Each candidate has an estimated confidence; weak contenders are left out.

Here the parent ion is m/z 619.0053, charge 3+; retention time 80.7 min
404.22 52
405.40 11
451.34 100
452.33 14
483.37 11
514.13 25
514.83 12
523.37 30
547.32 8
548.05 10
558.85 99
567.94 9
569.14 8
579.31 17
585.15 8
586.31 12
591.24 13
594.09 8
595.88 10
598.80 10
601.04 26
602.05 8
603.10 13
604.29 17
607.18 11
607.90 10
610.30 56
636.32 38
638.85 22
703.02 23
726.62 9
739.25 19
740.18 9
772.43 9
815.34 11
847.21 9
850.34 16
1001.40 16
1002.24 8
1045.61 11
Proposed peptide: [TMTpro]-VPGAWTEACGQK[TMTpro]
Assignment confidence: secure
Other candidates: none
Modifications: a TMTpro tag on the N-terminus and a TMTpro tag on K12; Monoisotopic mass: 1853.9955 Da; Error: -0.8 ppm; Share of listed intensity explained: 64%; Protein match: Cytosolic 10-formyltetrahydrofolate dehydrogenase (Aldh1l1, Q8R0Y6); Position in protein: 230-241; Organism: Mus musculus; Neutral mass: 1853.994 Da
Marked peaks: 451.34: y1; 558.85: b8 2+; 610.30: b9 2+; 404.22: b1; 636.32: y3; 523.37: b7 2+; 703.02: b11 2+; 638.85: b10 2+; 739.25: y4; 579.31: y2; 452.33: y1 13C; 405.40: b1 13C; 815.34: b5; 1045.61: b7; 740.18: y4 13C; 726.62: y11 2+

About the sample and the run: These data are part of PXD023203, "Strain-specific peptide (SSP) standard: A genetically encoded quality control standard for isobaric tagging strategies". The sample was obtained from Mus musculus. A TMTpro 16-plex reference sample built from liver proteomes of eight genetically divergent mouse strains serves as a standard to measure reporter-ion interference, using peptides carrying strain-specific missense variants. The same mixed standard was injected in triplicate with three acquisition methods (high-resolution MS2, SPS-MS3, real-time-search MS3), each with and without FAIMS ion mobility. Experimental condition: material: liver; mixed channels: liver from 8 mouse strains (129S1/SvImJ, A/J, C57BL/6J, CAST/EiJ, NOD/ShiLtJ, NZO/HlLtJ, PWK/PhJ, WSB/EiJ). Proteins were digested with trypsin. Spectra were recorded on Orbitrap Eclipse using CID fragmentation. Low-resolution MS/MS; allow 0.5 m/z on fragment masses.